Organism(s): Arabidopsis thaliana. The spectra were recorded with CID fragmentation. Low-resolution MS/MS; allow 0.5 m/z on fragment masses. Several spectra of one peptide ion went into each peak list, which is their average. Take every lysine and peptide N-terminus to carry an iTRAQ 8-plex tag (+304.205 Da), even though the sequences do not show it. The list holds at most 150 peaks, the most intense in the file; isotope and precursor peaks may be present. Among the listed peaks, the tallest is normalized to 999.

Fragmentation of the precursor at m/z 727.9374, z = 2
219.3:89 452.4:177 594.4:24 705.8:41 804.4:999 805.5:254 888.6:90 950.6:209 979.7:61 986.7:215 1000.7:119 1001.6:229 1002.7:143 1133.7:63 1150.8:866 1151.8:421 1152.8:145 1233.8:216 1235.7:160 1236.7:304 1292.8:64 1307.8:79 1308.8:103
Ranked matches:
1) AEIADSIK, probability 90%
PTMs: only the fixed ones; Elemental formula: C50[13C]14H111N15[15N]2O20; Theoretical neutral mass: 1453.8602 Da; Explained intensity: 33%; Backbone bonds with an ion: 2 of 7; Stretches of unproven order: A1-E2, I3-D5, S6-K8
Marked peaks: 804.4 b5; 805.5 b5 isotope; 950.6 y6; 986.7 b7-H2O